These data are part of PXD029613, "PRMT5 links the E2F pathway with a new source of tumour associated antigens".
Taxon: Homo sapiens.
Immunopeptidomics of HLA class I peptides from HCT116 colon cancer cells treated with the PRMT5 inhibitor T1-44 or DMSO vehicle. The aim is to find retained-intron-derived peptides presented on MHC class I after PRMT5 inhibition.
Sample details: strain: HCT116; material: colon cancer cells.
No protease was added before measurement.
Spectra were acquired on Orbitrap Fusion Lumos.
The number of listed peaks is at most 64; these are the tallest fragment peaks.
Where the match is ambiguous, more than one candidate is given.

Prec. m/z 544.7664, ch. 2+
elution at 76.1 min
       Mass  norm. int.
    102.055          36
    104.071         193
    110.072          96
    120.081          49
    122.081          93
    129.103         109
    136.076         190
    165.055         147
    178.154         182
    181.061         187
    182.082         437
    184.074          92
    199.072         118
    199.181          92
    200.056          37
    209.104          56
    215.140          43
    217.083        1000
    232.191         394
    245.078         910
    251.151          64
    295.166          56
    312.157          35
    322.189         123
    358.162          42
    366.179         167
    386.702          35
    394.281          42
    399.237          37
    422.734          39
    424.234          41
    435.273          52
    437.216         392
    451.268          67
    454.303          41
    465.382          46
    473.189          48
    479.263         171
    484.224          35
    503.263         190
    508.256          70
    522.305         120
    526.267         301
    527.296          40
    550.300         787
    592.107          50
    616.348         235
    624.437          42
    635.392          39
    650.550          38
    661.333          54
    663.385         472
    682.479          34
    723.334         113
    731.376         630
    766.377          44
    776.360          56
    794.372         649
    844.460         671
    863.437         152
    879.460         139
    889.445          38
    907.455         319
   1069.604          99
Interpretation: DEIDLHALY, probability 99%
Modified residues: none
Monoisotopic mass: 1087.5186 Da
Mass error: -0.3 ppm
Intensity explained: 61%
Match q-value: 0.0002
Protein match: Exopolyphosphatase PRUNE1 (PRUNE1, Q86TP1)
Position in protein: 87-95
Protein's organism: Homo sapiens
Measured neutral mass: 1087.518 Da
What each peak is: [(182.082, "y1+"), (295.166, "y2+"), (503.263, "y4+"), (616.348, "y5+"), (731.376, "y6+"), (844.460, "y7+"), (422.734, "y7++"), (245.078, "b2+"), (358.162, "b3+"), (473.189, "b4+"), (723.334, "b6+"), (794.372, "b7+"), (907.455, "b8+"), (776.360, "b7-H2O+"), (889.445, "b8-H2O+"), (217.083, "a2+"), (766.377, "a7+"), (879.460, "a8+"), (209.104, "internal-HA"), (251.151, "internal-LH"), (322.189, "internal-LHA"), (366.179, "internal-DLH"), (435.273, "internal-LHAL"), (437.216, "internal-DLHA"), (479.263, "internal-IDLH"), (102.055, "imm E"), (110.072, "imm H"), (136.076, "imm Y")]